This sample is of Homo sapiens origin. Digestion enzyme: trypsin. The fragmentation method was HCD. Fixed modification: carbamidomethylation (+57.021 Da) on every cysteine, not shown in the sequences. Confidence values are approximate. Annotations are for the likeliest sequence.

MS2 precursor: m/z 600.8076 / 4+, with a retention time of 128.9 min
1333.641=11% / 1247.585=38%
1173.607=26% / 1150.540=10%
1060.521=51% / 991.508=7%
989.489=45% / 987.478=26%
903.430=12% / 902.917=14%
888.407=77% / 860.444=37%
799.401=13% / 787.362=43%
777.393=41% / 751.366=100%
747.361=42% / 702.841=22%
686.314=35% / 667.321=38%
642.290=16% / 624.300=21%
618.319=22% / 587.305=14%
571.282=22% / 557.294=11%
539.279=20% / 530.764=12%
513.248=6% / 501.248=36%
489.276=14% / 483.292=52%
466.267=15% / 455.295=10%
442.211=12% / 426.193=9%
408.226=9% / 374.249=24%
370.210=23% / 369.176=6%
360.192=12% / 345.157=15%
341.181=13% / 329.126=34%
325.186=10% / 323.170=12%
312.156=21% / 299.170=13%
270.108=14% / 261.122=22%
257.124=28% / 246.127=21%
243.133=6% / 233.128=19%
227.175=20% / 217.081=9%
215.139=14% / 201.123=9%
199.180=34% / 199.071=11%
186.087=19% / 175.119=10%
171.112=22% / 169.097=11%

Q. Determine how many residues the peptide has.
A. Its length is 22 residues.

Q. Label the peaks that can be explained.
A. y1 +R at 175.119; y3 +KA at 374.249; y4 +D at 489.276; y5 +E at 618.319; y6 +E at 747.361; y7 +I at 860.444; y8 +E at 989.489; y9 +A at 1060.521; y9++ at 530.764; y10 +L at 1173.607; y10++ at 587.305; y11 +C at 1333.641; y11++ at 667.321; y12++ +A at 702.841; y13++ +P at 751.366; y13+++ at 501.248; y16++ +SSE at 902.917; b2 +II at 227.175; b5 +ANA at 483.292; b5-NH3 at 466.267; a2 at 199.180; a5 at 455.295; PA internal at 169.097; AN internal at 186.087; SE-H2O internal at 199.071; LS internal at 201.123; EI-CO internal at 215.139; SE internal at 217.081; EI internal at 243.133; ANA internal at 257.124; IAN internal at 299.170; PAC internal at 329.126; ACL internal at 345.157; IANA internal at 370.210; PACL internal at 442.211; PACLA internal at 513.248; PACLAE internal at 642.290

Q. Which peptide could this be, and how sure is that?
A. IIANALSSEPACLAEIEEDKAR
P(correct): 0.99

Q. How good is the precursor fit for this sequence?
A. theoretical_mz=600.8073; error=+0.4 ppm.

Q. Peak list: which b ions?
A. b2 and b5.

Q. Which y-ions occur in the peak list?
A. y1, y3, y4, y5, y6, y7, y8, y9, y10, y11, y12, y13 and y16.

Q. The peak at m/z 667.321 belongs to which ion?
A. The identity of the m/z 667.321 peak is y11++: the last 11 residues (CLAEIEEDKAR), charge 2+.